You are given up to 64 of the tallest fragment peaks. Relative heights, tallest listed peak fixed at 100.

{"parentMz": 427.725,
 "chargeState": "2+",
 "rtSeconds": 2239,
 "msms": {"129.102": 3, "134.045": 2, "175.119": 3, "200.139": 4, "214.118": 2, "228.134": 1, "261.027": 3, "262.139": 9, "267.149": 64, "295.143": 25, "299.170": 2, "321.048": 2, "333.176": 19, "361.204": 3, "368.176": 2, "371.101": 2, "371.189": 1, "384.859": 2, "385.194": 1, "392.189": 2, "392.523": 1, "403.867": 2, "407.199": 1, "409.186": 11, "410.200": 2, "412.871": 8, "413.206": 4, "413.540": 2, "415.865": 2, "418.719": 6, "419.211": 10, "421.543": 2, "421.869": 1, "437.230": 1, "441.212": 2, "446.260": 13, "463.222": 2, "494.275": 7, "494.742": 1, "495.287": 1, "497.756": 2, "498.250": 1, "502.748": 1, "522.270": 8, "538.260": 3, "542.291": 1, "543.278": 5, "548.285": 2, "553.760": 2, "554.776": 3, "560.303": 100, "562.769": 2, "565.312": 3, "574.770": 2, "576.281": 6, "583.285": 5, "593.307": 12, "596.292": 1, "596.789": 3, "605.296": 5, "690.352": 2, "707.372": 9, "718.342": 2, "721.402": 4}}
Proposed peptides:
* FFNIAKD (prob. 0.99)
Modifications: none
Calculated monoisotopic mass: 853.4334 Da
Explained intensity: 78%
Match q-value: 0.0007
Protein: Neurofascin (NFASC, O94856)
Specificity: one end was not made by the enzyme
Order not fixed by the main ion series: none
What each peak is: y1 = 134.045, int(AK) = 200.139, int(NI) = 228.134, y2 = 262.139, a2 = 267.149, b2 = 295.143, int(NIA) = 299.170, y3 = 333.176, b6^2 = 361.204, b3 = 409.186, precursor-H2O^2 = 418.719, precursor-NH3^2 = 419.211, y4 = 446.260, a4 = 494.275, b4 = 522.270, y5-H2O = 542.291, y5-NH3 = 543.278, y5 = 560.303, a5 = 565.312, b5-NH3 = 576.281, b5 = 593.307, y6 = 707.372, b6 = 721.402

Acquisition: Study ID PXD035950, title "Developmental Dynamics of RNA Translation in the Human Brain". Organism(s): Homo sapiens. The sample: material: cerebral cortex; time: adult. Protein cleavage by trypsin. MS/MS on LTQ Orbitrap Velos, fragmentation by CID.